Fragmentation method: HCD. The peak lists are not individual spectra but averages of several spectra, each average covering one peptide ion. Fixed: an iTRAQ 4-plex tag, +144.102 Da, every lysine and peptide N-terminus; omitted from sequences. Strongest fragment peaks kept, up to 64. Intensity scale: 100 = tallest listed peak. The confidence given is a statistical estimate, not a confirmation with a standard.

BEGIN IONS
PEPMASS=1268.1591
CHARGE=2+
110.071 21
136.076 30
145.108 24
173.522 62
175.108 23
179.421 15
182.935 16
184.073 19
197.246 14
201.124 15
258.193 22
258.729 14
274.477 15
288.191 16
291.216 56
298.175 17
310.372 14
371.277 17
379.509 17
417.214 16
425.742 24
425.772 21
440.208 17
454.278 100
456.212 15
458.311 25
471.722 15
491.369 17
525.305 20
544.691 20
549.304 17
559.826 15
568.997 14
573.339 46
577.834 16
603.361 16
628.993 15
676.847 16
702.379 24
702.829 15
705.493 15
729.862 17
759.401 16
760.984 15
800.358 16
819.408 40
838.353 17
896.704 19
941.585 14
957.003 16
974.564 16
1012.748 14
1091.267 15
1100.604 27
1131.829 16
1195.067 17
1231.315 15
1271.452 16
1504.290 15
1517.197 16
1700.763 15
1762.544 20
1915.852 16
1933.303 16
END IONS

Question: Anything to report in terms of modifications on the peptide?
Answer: No, none.

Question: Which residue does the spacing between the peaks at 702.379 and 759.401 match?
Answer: The peaks are 57.022 apart, matching glycine (G) with residue mass 57.021.

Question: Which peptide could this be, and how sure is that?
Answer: ILSDEGLDLIDQFLSYDYK
Chance of being right: 99%

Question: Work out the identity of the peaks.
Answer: imm Y at 136.076; whole tag at 145.108; b1 at 258.193; y1 at 291.216; b2 at 371.277; y2 at 454.278; b3 at 458.311; b4 at 573.339; b5 at 702.379; b6 at 759.401; y5 at 819.408; b9 at 1100.604

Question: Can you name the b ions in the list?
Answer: b1, b2, b3, b4, b5, b6 and b9.

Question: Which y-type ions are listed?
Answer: y1, y2 and y5.

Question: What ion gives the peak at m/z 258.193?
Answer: The annotation at m/z 258.193 is b1, which stands for the first residue (I), charge 1+.